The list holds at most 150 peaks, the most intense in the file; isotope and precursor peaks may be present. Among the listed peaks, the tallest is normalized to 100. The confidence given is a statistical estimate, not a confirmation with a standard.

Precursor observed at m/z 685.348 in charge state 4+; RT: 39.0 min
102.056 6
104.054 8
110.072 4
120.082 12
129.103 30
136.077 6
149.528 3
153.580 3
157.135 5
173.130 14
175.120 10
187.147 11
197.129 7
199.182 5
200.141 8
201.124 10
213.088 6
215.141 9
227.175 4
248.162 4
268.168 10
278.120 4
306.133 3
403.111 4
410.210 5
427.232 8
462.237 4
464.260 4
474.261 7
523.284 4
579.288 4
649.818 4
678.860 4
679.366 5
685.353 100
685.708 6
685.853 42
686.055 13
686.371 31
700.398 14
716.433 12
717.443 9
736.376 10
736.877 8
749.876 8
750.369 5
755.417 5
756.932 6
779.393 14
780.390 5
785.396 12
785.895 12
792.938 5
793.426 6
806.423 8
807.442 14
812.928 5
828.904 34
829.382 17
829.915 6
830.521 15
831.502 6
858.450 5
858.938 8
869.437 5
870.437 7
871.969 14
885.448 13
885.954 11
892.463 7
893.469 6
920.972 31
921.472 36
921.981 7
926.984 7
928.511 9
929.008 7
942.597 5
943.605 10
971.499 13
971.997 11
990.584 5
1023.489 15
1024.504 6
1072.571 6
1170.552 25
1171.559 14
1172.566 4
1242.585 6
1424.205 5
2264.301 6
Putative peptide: DLHEAVGGIMMLDGIEALRQDPETK [90%]
Mods: none
Calculated mass: 2737.3415 Da
Intensity explained: 16%
Source protein: Protein FdrA (DEACI_1599, A0A8S0XB95)
Position in protein: 225-249
Protein's organism: Acididesulfobacillus acetoxydans
Measured neutral mass: 2737.363 Da
Peaks accounted for: 248.162 (y2) | 474.261 (y4) | 678.860 (y12(2+)) | 736.376 (y13(2+)) | 858.450 (y15(2+)) | 892.463 (b9) | 1023.489 (b10) | 129.103 (y1-18) | 971.499 (y17-18(2+)) | 201.124 (a2) | 102.056 (imm E) | 104.054 (imm M) | 110.072 (imm H) | 679.366 (y12(2+) 13C) | 736.877 (y13(2+) 13C) | 893.469 (b9 13C) | 971.997 (y17-18(2+) 13C)

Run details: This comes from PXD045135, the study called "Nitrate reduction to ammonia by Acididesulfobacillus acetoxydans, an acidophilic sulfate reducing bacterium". Taxon: Acididesulfobacillus acetoxydans. Protease used: trypsin. Instrument: Orbitrap Exploris 480; fragmentation: HCD.